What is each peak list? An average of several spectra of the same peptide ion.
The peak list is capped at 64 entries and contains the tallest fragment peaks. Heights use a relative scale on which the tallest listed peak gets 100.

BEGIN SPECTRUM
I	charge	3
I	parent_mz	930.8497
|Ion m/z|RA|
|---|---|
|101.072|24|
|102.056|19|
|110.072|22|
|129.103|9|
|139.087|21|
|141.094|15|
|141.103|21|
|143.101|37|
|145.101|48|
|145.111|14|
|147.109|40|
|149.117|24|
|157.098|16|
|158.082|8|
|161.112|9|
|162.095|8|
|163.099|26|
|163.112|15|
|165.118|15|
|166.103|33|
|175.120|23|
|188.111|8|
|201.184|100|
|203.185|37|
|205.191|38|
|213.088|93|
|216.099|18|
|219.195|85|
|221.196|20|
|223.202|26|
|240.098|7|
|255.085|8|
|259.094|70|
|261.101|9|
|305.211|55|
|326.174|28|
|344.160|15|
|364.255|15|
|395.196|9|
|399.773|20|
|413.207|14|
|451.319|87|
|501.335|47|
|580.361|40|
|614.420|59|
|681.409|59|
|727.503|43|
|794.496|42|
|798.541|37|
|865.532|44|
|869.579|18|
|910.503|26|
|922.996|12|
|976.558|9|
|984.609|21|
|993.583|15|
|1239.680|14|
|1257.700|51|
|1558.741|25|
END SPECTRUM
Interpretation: (itraq8)-PVILAADGSEPDLSQQALTEK(itraq8)
Certainty: near certain, 99%
Lower-ranked matches: -
Chemical formula: C108[13C]14H204N30[15N]2O41 | Cleavages seen: 13 of 20 | Taxon: Escherichia coli
Ion assignments: 101.07 [imm. Q]; 102.06 [imm. E]; 305.21 [intact tag]; 326.17 [int. PDL]; 344.16 [int. SQQ]; 413.21 [int. PDLS]; 451.32 [y1]; 501.34 [b2]; 580.36 [y2]; 614.42 [b3]; 681.41 [y3]; 727.50 [b4]; 794.50 [y4]; 798.54 [b5]; 865.53 [y5]; 869.58 [b6]; 976.56 [y6-17]; 984.61 [b7]; 993.58 [y6]; 1239.68 [b10-18]; 1257.70 [b10]

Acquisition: Sample source (organism): Escherichia coli. How were the ions fragmented? By HCD.